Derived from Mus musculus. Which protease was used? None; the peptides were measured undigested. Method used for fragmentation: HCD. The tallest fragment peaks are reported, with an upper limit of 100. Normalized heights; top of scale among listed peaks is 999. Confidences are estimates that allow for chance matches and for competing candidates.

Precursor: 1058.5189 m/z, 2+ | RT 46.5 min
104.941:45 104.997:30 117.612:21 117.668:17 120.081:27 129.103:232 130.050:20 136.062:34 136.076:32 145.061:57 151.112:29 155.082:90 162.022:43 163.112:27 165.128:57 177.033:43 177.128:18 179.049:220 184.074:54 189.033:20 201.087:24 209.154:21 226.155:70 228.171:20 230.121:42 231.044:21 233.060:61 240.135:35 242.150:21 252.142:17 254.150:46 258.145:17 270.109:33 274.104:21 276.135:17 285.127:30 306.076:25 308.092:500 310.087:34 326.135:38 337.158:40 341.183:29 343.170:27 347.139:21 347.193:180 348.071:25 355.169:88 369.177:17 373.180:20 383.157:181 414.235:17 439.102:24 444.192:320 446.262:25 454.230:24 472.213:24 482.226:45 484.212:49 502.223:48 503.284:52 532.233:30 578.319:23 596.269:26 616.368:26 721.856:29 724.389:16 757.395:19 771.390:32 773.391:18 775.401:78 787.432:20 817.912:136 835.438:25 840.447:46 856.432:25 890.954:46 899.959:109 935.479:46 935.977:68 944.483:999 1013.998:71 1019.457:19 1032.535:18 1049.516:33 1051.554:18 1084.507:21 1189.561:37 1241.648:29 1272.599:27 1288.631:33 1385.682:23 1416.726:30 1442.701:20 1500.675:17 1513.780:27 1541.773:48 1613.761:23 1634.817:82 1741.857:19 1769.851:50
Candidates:
  [+42.0106]-ADPGVPGRYESGTGNLGVKEA (99%)
Mods: acetylation on the N-terminus | Chemical formula: C90H142N26O33 | Theoretical neutral mass: 2115.0233 Da | Intensity explained: 40% | Bonds covered: 11 of 20 | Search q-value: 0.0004 | Protein: Uncharacterized protein C1orf50 homolog (Q5EBG8) | Taxon: Mus musculus | Observed mass: 2115.023 Da | Order not shown by the fragments: A1-D2, P6-E10, S11-T13, G14-N15, K19-E20
Fragment assignments: 136.076 -> immonium Y, 201.087 -> a2, 254.150 -> internal PGV, 270.109 -> internal DPG, 274.104 -> internal ESG, 326.135 -> b3, 347.193 -> y3, 369.177 -> internal DPGV, 383.157 -> b4, 414.235 -> internal GVKE, 446.262 -> y4, 454.230 -> a5, 482.226 -> b5, 503.284 -> y5, 616.368 -> y6, 787.432 -> y8, 817.912 -> y16 2+, 935.479 -> y19-H2O 2+, 935.977 -> y19-NH3 2+, 944.483 -> y19 2+, 1013.998 -> b20 2+, 1032.535 -> y11, 1049.516 -> parent-H2O 2+, 1084.507 -> b10, 1500.675 -> b15, 1613.761 -> b16, 1634.817 -> y16, 1741.857 -> a18, 1769.851 -> b18